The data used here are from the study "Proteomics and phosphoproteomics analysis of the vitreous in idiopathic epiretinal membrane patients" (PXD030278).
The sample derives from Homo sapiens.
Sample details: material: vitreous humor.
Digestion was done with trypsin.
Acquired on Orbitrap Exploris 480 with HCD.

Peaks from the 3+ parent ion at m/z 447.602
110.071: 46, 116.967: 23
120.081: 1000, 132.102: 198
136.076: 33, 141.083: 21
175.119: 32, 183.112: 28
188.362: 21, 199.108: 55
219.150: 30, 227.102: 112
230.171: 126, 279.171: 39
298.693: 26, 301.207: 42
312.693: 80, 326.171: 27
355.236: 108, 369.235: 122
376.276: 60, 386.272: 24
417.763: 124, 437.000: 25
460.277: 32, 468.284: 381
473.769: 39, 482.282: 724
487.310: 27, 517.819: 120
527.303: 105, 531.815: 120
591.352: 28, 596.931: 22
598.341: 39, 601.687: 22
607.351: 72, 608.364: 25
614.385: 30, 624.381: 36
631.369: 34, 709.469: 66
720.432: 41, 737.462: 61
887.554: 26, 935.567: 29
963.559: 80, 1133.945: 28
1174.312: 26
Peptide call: [TMT6plex]-RTHLPEVFL
Estimated probability: 0.99
Mods: a TMT 6/10/11-plex tag on the N-terminus
Molecular formula: C60[13C]4H102N15[15N]O15
Intensity explained: 70%
Bonds covered: 7 of 8
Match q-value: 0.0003
Protein match: Vitamin D-binding protein (GC, P02774)
Position in protein: 353-361
Protein's organism: Homo sapiens
Observed mass: 1339.784 Da
Peptide ends: one end was not made by the enzyme
Order taken from the database: T2-H3
Interpreted peaks:
* 132.102 = y1 +L
* 279.171 = y2 +F
* 386.272 = b1 +[TMT6plex]-R
* 624.381 = b3 +TH
* 312.693 = b3(2+)
* 737.462 = b4 +L
* 369.235 = b4(2+)
* 417.763 = b5(2+) +P
* 963.559 = b6 +E
* 482.282 = b6(2+)
* 531.815 = b7(2+) +V
* 607.351 = b3-NH3
* 720.432 = b4-NH3
* 473.769 = b6-NH3(2+)
* 709.469 = a4
* 935.567 = a6
* 199.108 = int(PE-CO)
* 227.102 = int(PE)
* 326.171 = int(PEV)
* 110.071 = immonium H
* 120.081 = immonium F
* 230.171 = tag ion